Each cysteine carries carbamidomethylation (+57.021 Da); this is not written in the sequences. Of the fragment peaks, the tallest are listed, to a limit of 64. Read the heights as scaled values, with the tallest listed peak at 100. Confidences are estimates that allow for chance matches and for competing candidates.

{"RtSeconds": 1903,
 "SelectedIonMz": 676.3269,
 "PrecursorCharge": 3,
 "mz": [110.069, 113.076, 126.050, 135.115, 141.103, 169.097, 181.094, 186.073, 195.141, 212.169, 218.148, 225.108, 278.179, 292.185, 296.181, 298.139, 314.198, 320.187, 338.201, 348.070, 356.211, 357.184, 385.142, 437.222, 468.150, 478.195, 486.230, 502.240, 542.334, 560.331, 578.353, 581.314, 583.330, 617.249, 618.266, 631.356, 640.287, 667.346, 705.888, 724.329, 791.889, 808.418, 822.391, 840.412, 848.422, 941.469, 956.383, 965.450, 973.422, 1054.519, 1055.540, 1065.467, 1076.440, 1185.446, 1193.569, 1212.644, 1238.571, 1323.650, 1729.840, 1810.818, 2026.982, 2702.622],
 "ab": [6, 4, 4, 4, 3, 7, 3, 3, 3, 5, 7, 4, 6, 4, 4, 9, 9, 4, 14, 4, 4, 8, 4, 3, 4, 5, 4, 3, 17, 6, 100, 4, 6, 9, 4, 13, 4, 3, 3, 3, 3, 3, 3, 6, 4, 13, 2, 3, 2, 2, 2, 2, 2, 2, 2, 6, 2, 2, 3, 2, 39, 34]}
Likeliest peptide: PAEFGDPTSAITEQHIDAK
Chance of being right: 99%
Formula: C88H135N23O32
Monoisotopic mass: 2025.9643 Da
Backbone bonds with an ion: 11 of 18
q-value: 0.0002
Observed mass: 2025.959 Da
Peptide ends: one end was not made by the enzyme
Identified fragments:
  110.069 H immonium
  141.103 a2
  169.097 b2
  218.148 y2
  298.139 b3
  583.330 y5
  617.249 b6
  791.889 y15²⁺
  840.412 y7
  941.469 y8
  965.450 y18²⁺
  973.422 b10
  1212.644 y11
  1729.840 y16

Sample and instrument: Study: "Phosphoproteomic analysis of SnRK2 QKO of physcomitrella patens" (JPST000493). Recorded for this sample: organism: Physcomitrella patens. The peptides come from proteins digested with trypsin. The instrument used was TripleTOF 5600.